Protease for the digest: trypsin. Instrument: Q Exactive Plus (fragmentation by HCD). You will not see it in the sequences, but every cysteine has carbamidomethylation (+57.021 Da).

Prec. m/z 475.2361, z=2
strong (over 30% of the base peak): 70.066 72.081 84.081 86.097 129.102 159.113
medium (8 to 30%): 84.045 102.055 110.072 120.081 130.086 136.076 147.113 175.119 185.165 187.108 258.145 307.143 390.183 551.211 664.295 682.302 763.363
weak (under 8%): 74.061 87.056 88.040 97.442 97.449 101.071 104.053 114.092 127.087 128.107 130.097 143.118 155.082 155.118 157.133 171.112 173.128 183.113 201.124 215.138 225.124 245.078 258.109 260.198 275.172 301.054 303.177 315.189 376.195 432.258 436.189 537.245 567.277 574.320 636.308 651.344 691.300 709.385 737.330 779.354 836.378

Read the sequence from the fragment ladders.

With a charge of 2+, the precursor at m/z 475.2361 amounts to 948.458 Da as a neutral molecule.

y-ion series, C-terminus onward, starting at 19.018 (water plus a proton):
y1 147.113: +128.095 = K
y2 307.143: +160.030 = C(+57.02)
y3 436.189: +129.046 = E
y4 551.211: +115.022 = D
y5 664.295: +113.084 = L/I
y6 763.363: +99.068 = V
The whole peptide (MH+) lies 186.10 above the last y ion, matching a gap that could be S + V

Together the steps give <186.10>VLDECK, with each open stretch written as its mass. L = Leu or Ile.

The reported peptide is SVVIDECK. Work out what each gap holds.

186.10 = SV (calculated 186.100)
The peptide's calculated mass is 948.459 Da.

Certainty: near certain
Peak annotations: 86.097 immonium L/I, 84.081 immonium K-NH3, 72.081 immonium V, 159.113 a2, 129.102 y1-H2O, 147.113 y1, 187.108 b2, 763.363 y6, 84.045 immonium E-H2O, 102.055 immonium E, 130.086 y1-NH3, 307.143 y2, 551.211 y4, 664.295 y5, 88.040 immonium D, 436.189 y3, 245.078 internal DE